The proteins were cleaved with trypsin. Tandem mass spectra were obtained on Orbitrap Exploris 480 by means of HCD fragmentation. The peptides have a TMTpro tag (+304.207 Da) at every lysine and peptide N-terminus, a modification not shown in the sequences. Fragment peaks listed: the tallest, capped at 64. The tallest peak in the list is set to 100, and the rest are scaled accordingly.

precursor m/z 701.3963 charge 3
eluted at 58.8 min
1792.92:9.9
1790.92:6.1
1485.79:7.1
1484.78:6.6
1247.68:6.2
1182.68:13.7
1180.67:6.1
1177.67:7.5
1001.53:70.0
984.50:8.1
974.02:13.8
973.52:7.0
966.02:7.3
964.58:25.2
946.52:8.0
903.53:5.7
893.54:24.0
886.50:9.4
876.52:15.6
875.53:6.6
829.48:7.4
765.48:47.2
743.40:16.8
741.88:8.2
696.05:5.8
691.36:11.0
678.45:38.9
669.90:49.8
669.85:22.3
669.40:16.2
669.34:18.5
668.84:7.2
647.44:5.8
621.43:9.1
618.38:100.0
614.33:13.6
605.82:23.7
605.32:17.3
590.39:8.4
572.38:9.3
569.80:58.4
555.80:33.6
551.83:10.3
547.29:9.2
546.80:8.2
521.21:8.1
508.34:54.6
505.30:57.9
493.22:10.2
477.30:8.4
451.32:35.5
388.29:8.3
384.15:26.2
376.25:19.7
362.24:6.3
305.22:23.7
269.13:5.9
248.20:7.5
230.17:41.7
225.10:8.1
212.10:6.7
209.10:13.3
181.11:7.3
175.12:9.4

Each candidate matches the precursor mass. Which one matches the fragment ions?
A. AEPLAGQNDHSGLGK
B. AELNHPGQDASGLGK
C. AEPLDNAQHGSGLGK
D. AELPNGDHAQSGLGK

D = AELPNGDHAQSGLGK.

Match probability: 0.90
Fragment annotation: [(451.32, "y1"), (508.34, "y2"), (621.43, "y3"), (678.45, "y4"), (765.48, "y5"), (893.54, "y6"), (964.58, "y7"), (1484.78, "y12"), (376.25, "b1"), (505.30, "b2"), (618.38, "b3"), (829.48, "b5"), (886.50, "b6"), (1001.53, "b7"), (569.80, "b8²⁺"), (605.32, "b9²⁺"), (669.34, "b10²⁺"), (875.53, "y6-H2O"), (876.52, "y6-NH3"), (984.50, "b7-NH3"), (477.30, "a2"), (590.39, "a3"), (181.11, "internal HA-CO"), (209.10, "internal HA"), (212.10, "internal PN"), (269.13, "internal PNG"), (384.15, "internal PNGD"), (521.21, "internal PNGDH"), (305.22, "cleaved tag"), (605.82, "b9²⁺ iso1"), (669.85, "b10²⁺ iso1"), (1485.79, "y12 iso1")]